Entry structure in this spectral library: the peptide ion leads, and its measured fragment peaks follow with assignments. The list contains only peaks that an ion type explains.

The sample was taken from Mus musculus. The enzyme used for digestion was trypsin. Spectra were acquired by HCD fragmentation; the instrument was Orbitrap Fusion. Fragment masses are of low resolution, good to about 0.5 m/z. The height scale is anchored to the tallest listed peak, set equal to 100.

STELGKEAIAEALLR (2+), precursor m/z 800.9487
157.10 29 y1-H2O
171.04 28 b2-H2O
175.08 24 y1
300.16 53 b3-H2O
318.08 50 b3
413.22 13 b4-H2O
472.26 26 y4
601.46 15 y5
616.41 17 b6
672.47 54 y6
707.15 33 y13++
745.50 28 b7
785.60 24 y7
792.30 42 precursor-H2O++
856.53 54 y8
857.51 23 y8 isotope
985.56 100 y9
986.56 50 y9 isotope
1113.68 30 y10
1114.79 15 y10 isotope
1170.73 82 y11
1171.74 57 y11 isotope
1283.85 21 y12
Confidence: confident

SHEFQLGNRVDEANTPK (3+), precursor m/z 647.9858
129.13 17 y1-H2O
173.16 15 y3++
225.20 61 b2
244.11 30 y2
328.12 15 y3-NH3
354.16 20 b3
401.23 7 y11+++
442.12 10 y4-NH3
501.26 9 b4
530.22 9 y5
619.27 34 y16+++
721.43 15 y13++
794.50 100 y14++
799.45 11 b7 or b14++
859.74 73 y15++
Confidence: confident

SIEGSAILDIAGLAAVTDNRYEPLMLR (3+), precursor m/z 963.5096
173.07 26 a2
175.14 2 y1
201.09 14 b2
330.11 4 b3
387.07 2 b4
474.31 2 b5
527.28 10 b6-H2O
528.34 4 b6-H2O isotope
545.27 3 b6
596.49 10 y9++
629.40 5 y5
658.39 3 b7
789.62 3 y13++
825.11 8 y14++
881.79 4 y15++
910.22 30 y16++
945.66 37 y17++
1002.22 28 y18++
1059.75 56 y19++
1116.33 100 y20++
1172.82 51 y21++
1191.62 3 y9
1208.39 21 y22++
1251.84 11 y23++
1280.40 28 y24++
1344.91 25 y25++
Confidence: confident